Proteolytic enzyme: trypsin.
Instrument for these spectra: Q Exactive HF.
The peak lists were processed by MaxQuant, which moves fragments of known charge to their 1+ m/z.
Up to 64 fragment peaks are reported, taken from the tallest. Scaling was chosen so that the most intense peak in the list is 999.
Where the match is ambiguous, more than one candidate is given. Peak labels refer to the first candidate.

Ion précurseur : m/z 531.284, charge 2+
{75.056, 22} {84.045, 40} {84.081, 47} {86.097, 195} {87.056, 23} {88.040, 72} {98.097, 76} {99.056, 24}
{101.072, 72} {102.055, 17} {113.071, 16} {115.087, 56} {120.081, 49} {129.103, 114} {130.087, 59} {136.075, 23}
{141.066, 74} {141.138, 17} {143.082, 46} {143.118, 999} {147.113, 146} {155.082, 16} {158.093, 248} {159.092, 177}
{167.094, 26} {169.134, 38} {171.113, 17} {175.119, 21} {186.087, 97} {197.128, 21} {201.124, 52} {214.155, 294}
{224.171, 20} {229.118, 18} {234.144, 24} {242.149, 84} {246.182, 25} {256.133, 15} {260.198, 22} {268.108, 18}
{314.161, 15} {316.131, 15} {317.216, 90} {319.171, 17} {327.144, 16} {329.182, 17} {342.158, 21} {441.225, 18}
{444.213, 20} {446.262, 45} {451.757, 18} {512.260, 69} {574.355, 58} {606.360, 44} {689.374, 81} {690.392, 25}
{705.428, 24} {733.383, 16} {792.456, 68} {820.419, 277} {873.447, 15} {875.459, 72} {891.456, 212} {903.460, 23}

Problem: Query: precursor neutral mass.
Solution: 1060.553 Da; that is (m/z − 1.00728) times 2.

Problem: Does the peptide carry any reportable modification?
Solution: Yes: carbamidomethylation on the N-terminus.

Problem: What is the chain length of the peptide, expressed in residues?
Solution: Peptide length = 9 residues.

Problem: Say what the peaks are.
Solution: 147.113 [y1 +K]; 260.198 [y2 +I]; 317.216 [y3 +G]; 446.262 [y4 +E]; 733.383 [y6 +TW]; 820.419 [y7 +S]; 891.456 [y8 +A]; 171.113 [b1 +[Carbamidomethyl]-I]; 242.149 [b2 +A]; 329.182 [b3 +S]; 129.103 [y1-H2O]; 130.087 [y1-NH3]; 873.447 [y8-H2O]; 143.118 [a1]; 214.155 [a2]; 316.131 [internal WE]; 84.045 [Imm-E-H2O]; 84.081 [Imm-K-NH3]; 86.097 [Imm-L/I]; 102.055 [Imm-E]; 159.092 [Imm-W]

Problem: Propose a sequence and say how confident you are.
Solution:
1. [Carbamidomethyl]-IASTWEGIK: 0.85

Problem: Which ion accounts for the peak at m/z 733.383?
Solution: The peak at m/z 733.383 is assigned to y6, which represents the last 6 residues (TWEGIK), charge 1+.

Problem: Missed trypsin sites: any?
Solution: None.

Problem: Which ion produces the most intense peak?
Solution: mz=143.118; ion=a1; description=the first residue (I), charge 1+, minus CO

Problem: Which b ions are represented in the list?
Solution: b1, b2 and b3.